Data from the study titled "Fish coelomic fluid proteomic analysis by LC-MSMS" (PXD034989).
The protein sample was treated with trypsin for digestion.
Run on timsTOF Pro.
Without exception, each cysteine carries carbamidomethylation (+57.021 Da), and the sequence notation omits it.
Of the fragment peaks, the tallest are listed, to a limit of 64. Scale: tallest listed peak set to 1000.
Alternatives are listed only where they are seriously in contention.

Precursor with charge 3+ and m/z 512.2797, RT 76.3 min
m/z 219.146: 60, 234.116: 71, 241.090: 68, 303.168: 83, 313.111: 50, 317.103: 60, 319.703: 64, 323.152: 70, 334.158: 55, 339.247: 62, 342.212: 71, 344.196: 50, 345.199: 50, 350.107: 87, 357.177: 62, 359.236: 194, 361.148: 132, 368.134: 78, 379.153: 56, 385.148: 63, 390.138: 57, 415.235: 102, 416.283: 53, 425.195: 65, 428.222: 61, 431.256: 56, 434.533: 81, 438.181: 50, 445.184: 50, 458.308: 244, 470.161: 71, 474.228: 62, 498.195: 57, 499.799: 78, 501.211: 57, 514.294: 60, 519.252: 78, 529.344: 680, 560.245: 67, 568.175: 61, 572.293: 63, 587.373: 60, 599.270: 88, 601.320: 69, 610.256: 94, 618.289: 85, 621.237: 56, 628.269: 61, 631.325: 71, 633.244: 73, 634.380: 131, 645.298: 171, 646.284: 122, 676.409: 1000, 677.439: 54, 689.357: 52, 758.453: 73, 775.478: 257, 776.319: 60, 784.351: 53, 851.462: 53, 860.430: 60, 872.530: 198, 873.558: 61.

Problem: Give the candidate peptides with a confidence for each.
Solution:
1) FLGNSGSPVFAVIAR 99%

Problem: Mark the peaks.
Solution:
342.21	y3-NH3
344.20	int. PVF
359.24	y3
458.31	y4
499.80	y10-H2O++
519.25	b5
529.34	y5
645.30	b7-H2O
646.28	b7-NH3
676.41	y6
758.45	y7-NH3
775.48	y7
872.53	y8